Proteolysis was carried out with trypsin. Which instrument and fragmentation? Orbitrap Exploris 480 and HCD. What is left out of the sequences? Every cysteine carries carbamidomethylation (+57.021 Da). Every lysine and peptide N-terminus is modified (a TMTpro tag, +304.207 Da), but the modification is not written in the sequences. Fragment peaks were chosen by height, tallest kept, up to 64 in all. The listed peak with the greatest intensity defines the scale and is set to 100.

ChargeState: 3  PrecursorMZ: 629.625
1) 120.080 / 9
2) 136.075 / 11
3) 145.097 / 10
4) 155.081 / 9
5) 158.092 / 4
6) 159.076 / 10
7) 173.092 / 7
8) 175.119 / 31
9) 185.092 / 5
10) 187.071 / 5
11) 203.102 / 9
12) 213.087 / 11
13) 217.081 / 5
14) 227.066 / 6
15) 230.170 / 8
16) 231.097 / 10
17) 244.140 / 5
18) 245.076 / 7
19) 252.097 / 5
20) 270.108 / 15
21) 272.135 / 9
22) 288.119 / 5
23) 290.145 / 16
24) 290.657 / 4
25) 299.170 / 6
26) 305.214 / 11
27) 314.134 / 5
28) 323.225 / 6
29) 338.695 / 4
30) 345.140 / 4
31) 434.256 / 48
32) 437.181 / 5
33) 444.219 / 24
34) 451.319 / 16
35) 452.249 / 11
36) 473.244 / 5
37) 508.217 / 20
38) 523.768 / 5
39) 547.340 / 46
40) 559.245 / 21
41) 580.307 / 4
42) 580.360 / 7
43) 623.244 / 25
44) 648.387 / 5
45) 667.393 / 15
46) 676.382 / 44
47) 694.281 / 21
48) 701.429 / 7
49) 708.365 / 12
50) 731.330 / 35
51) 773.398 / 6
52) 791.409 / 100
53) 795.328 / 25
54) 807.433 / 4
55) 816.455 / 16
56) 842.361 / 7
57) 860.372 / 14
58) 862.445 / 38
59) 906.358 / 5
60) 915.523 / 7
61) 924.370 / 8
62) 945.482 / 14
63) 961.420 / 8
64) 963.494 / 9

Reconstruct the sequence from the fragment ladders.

The precursor at m/z 629.625, charge 3+, has a neutral mass of 1885.853 Da.

Here is the y series, read from the C-terminus and starting from water plus a proton (19.018):
y1 175.119: +156.101 = R
y2 290.145: +115.026 = a mass that would fit D
y3 437.181: +147.036 = M(+15.99)
y4 508.217: +71.036 = A
y5 623.244: +115.027 = D
y6 694.281: +71.037 = A
y7 795.328: +101.047 = T
y8 924.370: +129.042 = E
The whole peptide (MH+) lies 962.49 above the last y ion, matching a gap (residues unknown)

b series, read from the N-terminus, beginning at a proton (1.007):
b1 434.256: +433.249 = E with the terminal +304.21
b2 547.340: +113.084 = L/I
b3 676.382: +129.042 = E
b4 791.409: +115.027 = D
b5 862.445: +71.036 = A
b6 963.494: +101.049 = T

So far the sequence reads ELEDATETADAM(+15.99)[gap 115.026]R, with masses in place of the unread parts. Read L as L or I.

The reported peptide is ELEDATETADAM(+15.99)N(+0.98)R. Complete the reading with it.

- N(+0.98): calculated 115.027, observed 115.026
Its calculated mass is 1885.854 Da, and the precursor gives 1885.853.

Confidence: near certain, 99%
Peak assignments:
145.10 int. AT-CO
155.08 int. AT-H2O
158.09 y1-NH3
159.08 int. DA-CO
173.09 int. AT
175.12 y1
187.07 int. DA
203.10 int. TE-CO
213.09 int. TE-H2O
217.08 int. ED-CO
227.07 int. ED-H2O
231.10 int. TE
245.08 int. ED
270.11 int. DAT-H2O
272.14 y2-H2O
288.12 int. DAT
290.15 y2
305.21 cleaved tag
434.26 b1
437.18 y3
444.22 y4-CH4SO
508.22 y4
547.34 b2
559.25 y5-CH4SO
623.24 y5
648.39 a3
676.38 b3
694.28 y6
731.33 y7-CH4SO
773.40 b4-H2O
791.41 b4
795.33 y7
860.37 y8-CH4SO
862.45 b5
906.36 y8-H2O
924.37 y8
945.48 b6-H2O
961.42 y9-CH4SO
963.49 b6